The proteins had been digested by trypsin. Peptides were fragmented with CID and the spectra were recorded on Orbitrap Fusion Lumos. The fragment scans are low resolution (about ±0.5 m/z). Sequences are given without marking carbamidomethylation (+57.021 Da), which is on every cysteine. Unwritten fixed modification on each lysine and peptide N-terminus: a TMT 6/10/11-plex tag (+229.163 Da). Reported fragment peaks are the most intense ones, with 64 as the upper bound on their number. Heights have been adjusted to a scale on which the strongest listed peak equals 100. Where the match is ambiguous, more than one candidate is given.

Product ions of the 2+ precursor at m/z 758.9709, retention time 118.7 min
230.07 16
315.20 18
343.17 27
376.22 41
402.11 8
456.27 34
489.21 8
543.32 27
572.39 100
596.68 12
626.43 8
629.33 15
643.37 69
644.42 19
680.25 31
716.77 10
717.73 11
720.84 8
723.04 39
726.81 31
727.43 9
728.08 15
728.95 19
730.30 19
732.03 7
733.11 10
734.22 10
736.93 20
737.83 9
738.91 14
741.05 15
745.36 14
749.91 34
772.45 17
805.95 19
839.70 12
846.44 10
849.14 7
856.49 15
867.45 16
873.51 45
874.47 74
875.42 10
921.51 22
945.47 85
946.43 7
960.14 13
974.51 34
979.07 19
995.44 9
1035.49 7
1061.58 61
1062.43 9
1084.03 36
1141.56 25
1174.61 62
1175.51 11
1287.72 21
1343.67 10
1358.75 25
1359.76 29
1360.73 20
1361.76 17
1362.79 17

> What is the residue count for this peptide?
Residues: 10.

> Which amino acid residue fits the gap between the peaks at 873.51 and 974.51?
That is a gap of 101.00, so it matches threonine (T) (residue mass 101.05).

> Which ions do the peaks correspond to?
376.22 (y1), 572.39 (y3), 643.37 (y4), 772.45 (y5), 873.51 (y6), 974.51 (y7), 1061.58 (y8), 1174.61 (y9), 343.17 (b1), 456.27 (b2), 543.32 (b3), 745.36 (b5), 874.47 (b6), 945.47 (b7), 1141.56 (b9), 727.43 (b5-H2O), 315.20 (a1), 846.44 (a6), 626.43 (b4-H2O or y4-NH3), 856.49 (b6-H2O or y6-NH3), 749.91 (precursor-H2O++), 875.42 (b6 isotope), 946.43 (b7 isotope), 1062.43 (y8 isotope), 1175.51 (y9 isotope)

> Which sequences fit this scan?
ILSTTEAPVK
P(correct): 0.99
Also possible: n/a

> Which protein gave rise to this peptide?
RNA-binding protein FXR2 (Fxr2, Q9WVR4), residues 180 to 189.

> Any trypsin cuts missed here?
The peptide contains none.

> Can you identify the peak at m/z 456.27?
The peak at m/z 456.27 is the ion b2, which here means the first 2 residues (IL), charge 1+.

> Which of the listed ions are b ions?
b1, b2, b3, b5, b6, b7 and b9.